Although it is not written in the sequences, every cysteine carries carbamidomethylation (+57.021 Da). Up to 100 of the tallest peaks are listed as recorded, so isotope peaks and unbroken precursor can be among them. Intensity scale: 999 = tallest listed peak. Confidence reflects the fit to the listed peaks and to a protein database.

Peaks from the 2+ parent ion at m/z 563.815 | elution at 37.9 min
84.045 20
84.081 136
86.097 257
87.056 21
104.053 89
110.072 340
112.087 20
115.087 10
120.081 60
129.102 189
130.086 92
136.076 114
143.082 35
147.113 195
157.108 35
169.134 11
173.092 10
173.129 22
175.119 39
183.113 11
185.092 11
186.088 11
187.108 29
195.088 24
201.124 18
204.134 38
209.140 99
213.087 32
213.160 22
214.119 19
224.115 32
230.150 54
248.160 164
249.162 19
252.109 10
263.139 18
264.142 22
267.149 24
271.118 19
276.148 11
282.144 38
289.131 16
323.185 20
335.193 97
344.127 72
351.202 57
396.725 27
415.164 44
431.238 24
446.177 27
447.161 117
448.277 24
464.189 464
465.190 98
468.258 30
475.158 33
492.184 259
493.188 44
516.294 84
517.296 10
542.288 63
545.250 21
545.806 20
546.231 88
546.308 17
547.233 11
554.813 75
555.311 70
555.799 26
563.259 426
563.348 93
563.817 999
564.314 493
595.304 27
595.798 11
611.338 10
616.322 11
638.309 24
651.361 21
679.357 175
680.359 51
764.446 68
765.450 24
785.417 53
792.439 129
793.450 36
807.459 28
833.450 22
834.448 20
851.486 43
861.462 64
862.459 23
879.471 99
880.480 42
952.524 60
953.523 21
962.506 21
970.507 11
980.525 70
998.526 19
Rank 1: RYPVYLSTK (confidence 0.99)
Mods: none
Formula: C53H83N13O14
Calculated mass: 1125.6182 Da
Bond coverage: 6 of 8
Observed mass: 1125.615 Da
Residues whose order the peaks leave open: R1-Y2, P3-V4
Marked peaks: [(147.113, "y1"), (248.160, "y2"), (335.193, "y3"), (448.277, "y4"), (611.338, "y5"), (807.459, "y7"), (516.294, "b4"), (679.357, "b5"), (792.439, "b6"), (396.725, "b6++"), (879.471, "b7"), (980.525, "b8"), (129.102, "y1-H2O"), (130.086, "y1-NH3"), (230.150, "y2-H2O"), (861.462, "b7-H2O"), (431.238, "b7-H2O++"), (962.506, "b8-H2O"), (651.361, "a5"), (764.446, "a6"), (952.524, "a8"), (554.813, "precursor-H2O++"), (563.817, "precursor++"), (84.081, "immonium K-NH3"), (86.097, "immonium L/I"), (112.087, "immonium R-NH3"), (136.076, "immonium Y"), (249.162, "y2 M+1"), (517.296, "b4 M+1"), (555.311, "precursor-H2O++ M+1"), (564.314, "precursor++ M+1"), (680.359, "b5 M+1"), (765.450, "a6 M+1"), (862.459, "b7-H2O M+1"), (880.480, "b7 M+1"), (953.523, "a8 M+1")]

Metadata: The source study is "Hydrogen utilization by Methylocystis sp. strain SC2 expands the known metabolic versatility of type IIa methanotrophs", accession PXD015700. The sample analysed here came from Methylocystis hydrogenophila. The proteins were cleaved with trypsin. For these measurements the instrument was Q Exactive.